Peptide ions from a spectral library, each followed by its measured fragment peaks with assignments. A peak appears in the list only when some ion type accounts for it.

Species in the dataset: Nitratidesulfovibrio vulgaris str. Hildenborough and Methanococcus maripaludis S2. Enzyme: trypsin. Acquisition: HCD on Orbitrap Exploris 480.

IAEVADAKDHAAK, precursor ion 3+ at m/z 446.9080
* 110.072 : 15 "Imm-H"
* 129.103 : 48 "y1-H2O"
* 130.087 : 16 "y1-NH3"
* 147.113 : 28 "y1"
* 157.134 : 50 "a2"
* 173.093 : 18 "internal AE-CO"
* 185.129 : 36 "b2"
* 201.088 : 46 "internal AE"
* 201.124 : 30 "y2-NH3"
* 218.151 : 18 "y2"
* 229.119 : 11 "internal EV"
* 300.156 : 20 "internal AEV"
* 314.171 : 9 "b3"
* 370.707 : 25 "y7++"
* 426.248 : 22 "y4"
* 428.220 : 14 "y8++"
* 463.740 : 45 "y9++"
* 513.274 : 50 "y10++"
* 541.275 : 22 "y5"
* 568.790 : 38 "y11-H2O++"
* 577.796 : 46 "y11++"
* 604.307 : 13 "y12-H2O++"
* 613.314 : 100 "y12++"
* 669.372 : 17 "y6"
* 740.404 : 27 "y7"
* 855.435 : 41 "y8"
* 926.473 : 65 "y9"
* 1025.541 : 19 "y10"
Probability: 99%